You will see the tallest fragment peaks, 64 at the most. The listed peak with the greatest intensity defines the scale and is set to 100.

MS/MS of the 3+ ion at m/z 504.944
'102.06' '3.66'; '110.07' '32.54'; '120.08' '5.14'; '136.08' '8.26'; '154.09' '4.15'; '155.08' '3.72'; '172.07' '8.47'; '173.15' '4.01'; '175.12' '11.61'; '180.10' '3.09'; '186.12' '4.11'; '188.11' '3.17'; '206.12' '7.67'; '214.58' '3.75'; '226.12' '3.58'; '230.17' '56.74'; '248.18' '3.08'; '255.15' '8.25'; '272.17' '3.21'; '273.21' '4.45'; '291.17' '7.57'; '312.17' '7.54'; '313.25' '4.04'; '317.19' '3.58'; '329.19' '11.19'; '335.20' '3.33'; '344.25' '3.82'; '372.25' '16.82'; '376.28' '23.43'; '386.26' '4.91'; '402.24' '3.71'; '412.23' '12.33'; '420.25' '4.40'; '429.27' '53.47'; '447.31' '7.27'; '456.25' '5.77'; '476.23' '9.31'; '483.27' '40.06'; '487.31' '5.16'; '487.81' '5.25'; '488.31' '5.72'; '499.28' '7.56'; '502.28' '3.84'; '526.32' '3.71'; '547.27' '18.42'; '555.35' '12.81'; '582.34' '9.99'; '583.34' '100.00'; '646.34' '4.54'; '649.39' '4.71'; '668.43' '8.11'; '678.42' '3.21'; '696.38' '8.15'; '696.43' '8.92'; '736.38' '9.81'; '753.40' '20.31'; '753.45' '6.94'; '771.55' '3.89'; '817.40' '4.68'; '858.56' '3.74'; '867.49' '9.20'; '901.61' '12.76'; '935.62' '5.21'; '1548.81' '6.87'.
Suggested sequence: [TMT6plex]-AAGPGLGNVAM[Oxidation]GPR, 99%
Mods: a TMT 6/10/11-plex tag on the N-terminus and oxidation on M11
Elemental formula: C61[13C]4H110N19[15N]O19S
Matched intensity: 67%
Bond coverage: 12 of 13
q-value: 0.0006
Observed mass: 1511.810 Da
Order not shown by the fragments: A1-A2
Peak labels:
ion	m/z
int GP	155.08
int GN	172.07
y1	175.12
int AGP	226.12
cleaved tag	230.17
y2-NH3	255.15
y2	272.17
a1	273.21
y3-NH3	312.17
y3	329.19
a2	344.25
b2	372.25
y4-CH4SO	412.23
b3	429.27
y4	476.23
y5-CH4SO	483.27
b4	526.32
y5	547.27
a5	555.35
y6-CH4SO	582.34
b5	583.34
y6	646.34
a6	668.43
y7-CH4SO	696.38
b6	696.43
y8-CH4SO	753.40
b7	753.45
y8	817.40
b8	867.49

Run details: Species of origin: Homo sapiens. Sample details: strain: iPSC line with NKX2-1 GFP and SFTPC tdTomato reporters; material: iPSC-derived alveolar epithelial type 2 cells; genotype: doxycycline-inducible KRAS G12D in AAVS1; extract: whole proteome; tmt mix: doxycycline vs vehicle. Protein digestion was performed with trypsin. Measurements were performed with Q Exactive HF-X as the instrument. Fragments with a clear isotope pattern were recalculated as singly charged ions.